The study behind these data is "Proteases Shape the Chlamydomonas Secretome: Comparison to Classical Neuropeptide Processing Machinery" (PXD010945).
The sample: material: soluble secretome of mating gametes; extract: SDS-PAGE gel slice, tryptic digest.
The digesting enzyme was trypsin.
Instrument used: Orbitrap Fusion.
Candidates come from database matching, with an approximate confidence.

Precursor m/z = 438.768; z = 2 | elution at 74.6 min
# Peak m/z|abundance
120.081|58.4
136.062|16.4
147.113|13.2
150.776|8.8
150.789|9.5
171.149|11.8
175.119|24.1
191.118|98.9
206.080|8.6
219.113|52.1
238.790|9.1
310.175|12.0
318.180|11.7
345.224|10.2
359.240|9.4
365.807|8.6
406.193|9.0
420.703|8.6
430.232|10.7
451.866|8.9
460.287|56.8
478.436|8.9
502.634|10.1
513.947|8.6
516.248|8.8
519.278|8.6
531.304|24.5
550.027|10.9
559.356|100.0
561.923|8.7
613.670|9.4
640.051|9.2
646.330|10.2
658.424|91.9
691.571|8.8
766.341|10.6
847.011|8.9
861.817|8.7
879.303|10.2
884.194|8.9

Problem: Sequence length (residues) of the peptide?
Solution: A total of 8 residues.

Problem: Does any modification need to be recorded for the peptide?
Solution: Modifications to report: none.

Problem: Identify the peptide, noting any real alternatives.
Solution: AFVVTLAR - 0.99

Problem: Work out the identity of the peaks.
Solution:
ion	m/z
imm(F)	120.08
y1+	175.12
a2+	191.12
b2+	219.11
b3+	318.18
y3+	359.24
y4+	460.29
y5+	559.36
y6+	658.42

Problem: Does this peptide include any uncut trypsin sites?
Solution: None.

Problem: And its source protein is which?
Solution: PsbP C-terminal domain-containing protein (CHLRE_03g198850v5, A8IXV0), residues 140 to 147.